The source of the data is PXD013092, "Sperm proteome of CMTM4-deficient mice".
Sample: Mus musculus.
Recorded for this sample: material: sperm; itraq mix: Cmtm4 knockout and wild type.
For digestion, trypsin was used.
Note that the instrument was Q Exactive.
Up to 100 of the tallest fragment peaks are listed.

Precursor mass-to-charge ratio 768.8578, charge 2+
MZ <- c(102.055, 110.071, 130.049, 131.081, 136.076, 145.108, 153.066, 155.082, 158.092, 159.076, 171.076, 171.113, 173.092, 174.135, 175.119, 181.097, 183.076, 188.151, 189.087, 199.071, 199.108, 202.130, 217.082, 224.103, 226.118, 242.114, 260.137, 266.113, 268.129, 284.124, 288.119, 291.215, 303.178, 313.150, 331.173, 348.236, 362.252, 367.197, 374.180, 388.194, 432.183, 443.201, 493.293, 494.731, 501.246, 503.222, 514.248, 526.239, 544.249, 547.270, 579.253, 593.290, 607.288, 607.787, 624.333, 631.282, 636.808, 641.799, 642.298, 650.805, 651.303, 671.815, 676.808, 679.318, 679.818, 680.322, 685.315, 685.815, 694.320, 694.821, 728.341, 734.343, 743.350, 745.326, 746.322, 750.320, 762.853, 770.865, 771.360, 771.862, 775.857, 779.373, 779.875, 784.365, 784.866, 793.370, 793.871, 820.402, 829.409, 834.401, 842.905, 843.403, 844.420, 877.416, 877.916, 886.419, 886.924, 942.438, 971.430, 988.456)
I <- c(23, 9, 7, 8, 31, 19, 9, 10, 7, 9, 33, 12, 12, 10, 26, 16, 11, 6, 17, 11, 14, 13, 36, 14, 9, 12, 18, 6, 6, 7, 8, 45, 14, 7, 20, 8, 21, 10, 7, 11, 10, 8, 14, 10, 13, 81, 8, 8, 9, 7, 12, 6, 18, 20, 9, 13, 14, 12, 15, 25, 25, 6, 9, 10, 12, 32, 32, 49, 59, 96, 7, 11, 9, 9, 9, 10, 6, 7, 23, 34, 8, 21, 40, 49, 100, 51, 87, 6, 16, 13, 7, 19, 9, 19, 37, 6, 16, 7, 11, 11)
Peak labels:
291.215  y1
136.076  Y immonium
362.252  y2
145.108  whole tag
260.137  b1
493.293  y3
750.320  b6
624.333  y4
544.249  b4-H2O
844.420  y6
443.201  b3-H2O
374.180  b2
Proposed peptide: [+144.1021]-DNSTMGYMMAK[+144.1021]
Confidence: strong, 90%
Alternatives: -
Modifications: an iTRAQ 4-plex tag on the N-terminus and an iTRAQ 4-plex tag on K11
Chemical formula: C58[13C]6H105N15[15N]2O20S3
Calculated monoisotopic mass: 1535.7026 Da
Precursor mass error: -1.0 ppm
Measured neutral mass: 1535.701 Da